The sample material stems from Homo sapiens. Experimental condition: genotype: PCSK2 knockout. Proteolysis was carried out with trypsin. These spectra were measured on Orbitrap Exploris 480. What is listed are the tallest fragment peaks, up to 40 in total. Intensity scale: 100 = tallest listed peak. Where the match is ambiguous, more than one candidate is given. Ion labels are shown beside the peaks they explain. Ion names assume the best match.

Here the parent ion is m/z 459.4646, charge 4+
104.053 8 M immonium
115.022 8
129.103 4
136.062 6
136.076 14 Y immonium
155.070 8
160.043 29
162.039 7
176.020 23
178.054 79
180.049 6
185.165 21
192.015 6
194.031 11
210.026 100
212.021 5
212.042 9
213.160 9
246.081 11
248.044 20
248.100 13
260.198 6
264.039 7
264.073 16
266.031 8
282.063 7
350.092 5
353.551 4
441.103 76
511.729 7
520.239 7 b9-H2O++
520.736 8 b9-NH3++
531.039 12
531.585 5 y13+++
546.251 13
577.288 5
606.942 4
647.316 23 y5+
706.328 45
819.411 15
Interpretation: QNPYSRHSSMPRPDY, probability 0.45
Measured neutral mass: 1833.829 Da